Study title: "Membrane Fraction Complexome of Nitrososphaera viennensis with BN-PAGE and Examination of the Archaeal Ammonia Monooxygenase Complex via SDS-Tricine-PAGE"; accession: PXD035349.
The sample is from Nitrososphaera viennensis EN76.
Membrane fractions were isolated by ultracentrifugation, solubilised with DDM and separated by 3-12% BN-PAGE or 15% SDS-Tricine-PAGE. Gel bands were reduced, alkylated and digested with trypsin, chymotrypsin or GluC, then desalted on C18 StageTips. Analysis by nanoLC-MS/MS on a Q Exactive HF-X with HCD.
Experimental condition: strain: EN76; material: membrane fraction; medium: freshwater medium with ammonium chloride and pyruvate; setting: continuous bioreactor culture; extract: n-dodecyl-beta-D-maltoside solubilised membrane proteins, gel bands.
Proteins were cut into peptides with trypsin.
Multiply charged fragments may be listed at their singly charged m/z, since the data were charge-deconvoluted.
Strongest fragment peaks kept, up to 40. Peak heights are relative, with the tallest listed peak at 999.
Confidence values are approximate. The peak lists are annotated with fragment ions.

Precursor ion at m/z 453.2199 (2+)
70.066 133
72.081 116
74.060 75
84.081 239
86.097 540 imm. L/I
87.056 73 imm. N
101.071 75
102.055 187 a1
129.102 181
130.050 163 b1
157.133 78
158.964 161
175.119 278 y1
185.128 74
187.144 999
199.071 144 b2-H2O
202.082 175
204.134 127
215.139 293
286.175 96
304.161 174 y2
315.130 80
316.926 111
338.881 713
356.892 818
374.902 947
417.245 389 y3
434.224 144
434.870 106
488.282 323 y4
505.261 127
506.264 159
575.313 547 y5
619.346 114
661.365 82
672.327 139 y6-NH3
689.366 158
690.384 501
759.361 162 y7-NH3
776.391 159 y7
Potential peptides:
1) (+42.01)-SSNSALER 99%
Elemental formula: C35H60N12O16; Theoretical neutral mass: 904.4250 Da; Precursor error: +0.2 ppm; Explained intensity: 32%; Backbone bonds with an ion: 6 of 7; Protein: A-type ATP synthase subunit E (atpE, A0A060HIZ5); Location: 2-9; Taxon: Nitrososphaera viennensis